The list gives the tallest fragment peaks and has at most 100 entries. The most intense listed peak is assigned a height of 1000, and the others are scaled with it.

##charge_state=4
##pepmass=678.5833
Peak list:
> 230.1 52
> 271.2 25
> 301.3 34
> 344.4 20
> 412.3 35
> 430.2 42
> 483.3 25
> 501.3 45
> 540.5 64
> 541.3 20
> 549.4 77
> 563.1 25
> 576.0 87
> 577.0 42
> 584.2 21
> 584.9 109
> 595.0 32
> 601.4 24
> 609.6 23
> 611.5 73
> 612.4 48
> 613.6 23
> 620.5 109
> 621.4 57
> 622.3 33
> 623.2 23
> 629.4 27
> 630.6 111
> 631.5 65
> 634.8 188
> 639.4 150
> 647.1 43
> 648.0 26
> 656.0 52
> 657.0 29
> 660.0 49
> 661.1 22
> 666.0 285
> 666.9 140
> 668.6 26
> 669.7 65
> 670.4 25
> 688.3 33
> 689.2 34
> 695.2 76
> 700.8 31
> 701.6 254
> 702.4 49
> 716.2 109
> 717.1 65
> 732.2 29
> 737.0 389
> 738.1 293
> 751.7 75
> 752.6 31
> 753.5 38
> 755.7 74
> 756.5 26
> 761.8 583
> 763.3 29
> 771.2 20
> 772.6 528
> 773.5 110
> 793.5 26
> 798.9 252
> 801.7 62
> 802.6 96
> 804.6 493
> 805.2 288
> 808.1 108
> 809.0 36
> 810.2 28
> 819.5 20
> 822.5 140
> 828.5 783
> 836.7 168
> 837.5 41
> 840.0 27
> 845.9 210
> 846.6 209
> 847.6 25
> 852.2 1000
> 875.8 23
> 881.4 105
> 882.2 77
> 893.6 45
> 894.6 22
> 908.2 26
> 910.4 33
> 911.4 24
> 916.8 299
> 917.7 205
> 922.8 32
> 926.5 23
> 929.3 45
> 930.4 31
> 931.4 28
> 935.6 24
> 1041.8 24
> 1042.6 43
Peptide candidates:
- SAAAEAKPEANGAAAAAAATEAKPAEDEK (prob. 0.99)
Calculated monoisotopic mass: 2710.3046 Da
Mass error: -0.2 ppm
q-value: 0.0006
Protein: RCC1-like domain-containing protein (CHLRE_12g498450v5, A8JGJ7)
Protein positions: 555-583
Measured neutral mass: 2710.304 Da
Labelled peaks: 852.2 is y27+++; 828.5 is y26+++; 772.6 is y16++; 804.6 is y25+++; 737.0 is y15++; 666.0 is y13++; 701.6 is y14++; 836.7 is y18++; 630.6 is y12++; 584.9 is b13++; 620.5 is b14++; 808.1 is y17++; 230.1 is b3; 501.3 is b6; 430.2 is b5; 301.3 is b4; 688.3 is y6; 629.4 is b7; 926.5 is b10

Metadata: Species sampled: Chlamydomonas reinhardtii. Co-fractionation mass spectrometry (CF-MS) of Chlamydomonas reinhardtii native protein extracts, used to find conserved plant protein complexes. Whole-organism extract of strain UTEX 90 was separated by size exclusion and by ion exchange chromatography. An attempted nuclear extract of the cell-wall-less strain UTEX 2337 was separated by size exclusion. Each fraction was analysed by LC-MS/MS. Recorded for this sample: run type: fraction series; strain: UTEX 2337 (cell wall-less); material: whole cells; extract: nuclear extract (CelLytic PN kit); method: size exclusion fractionation (BioSep-SEC-s4000), Orbitrap Fusion; fraction: 27. Proteolytic enzyme: trypsin. Expect fragment mass errors of up to 0.5 m/z.